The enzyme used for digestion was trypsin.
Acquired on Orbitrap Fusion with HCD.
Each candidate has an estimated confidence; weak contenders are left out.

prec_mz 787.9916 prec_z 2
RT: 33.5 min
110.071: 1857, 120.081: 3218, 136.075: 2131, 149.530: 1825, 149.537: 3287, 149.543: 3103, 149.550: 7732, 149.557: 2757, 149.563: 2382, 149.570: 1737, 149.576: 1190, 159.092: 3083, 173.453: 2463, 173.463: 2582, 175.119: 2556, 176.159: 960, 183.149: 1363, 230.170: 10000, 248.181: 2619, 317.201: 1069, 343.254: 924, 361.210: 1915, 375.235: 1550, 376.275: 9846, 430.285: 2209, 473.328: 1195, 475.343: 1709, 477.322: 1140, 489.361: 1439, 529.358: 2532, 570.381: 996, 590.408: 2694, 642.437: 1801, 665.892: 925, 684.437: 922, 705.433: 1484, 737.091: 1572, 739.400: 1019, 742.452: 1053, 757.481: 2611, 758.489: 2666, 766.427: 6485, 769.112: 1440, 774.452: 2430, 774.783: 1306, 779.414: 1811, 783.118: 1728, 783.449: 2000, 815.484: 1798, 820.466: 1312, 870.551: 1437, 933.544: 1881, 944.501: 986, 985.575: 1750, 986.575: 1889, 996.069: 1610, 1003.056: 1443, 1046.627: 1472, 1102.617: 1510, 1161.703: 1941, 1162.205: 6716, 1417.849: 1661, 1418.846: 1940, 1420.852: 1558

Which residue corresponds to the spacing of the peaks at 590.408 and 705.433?
The observed gap, 115.025, agrees with the residue mass of aspartate (D), 115.027.

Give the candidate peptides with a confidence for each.
1. [TMT6plex]-SLVLLDDLTK[TMT6plex]	0.99

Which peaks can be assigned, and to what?
230.170: whole tag, 317.201: b1, 376.275: y1, 430.285: b2, 477.322: y2, 529.358: b3, 590.408: y3, 642.437: b4, 705.433: y4, 820.466: y5, 870.551: b6, 933.544: y6, 985.575: b7, 986.575: b7 isotope, 1046.627: y7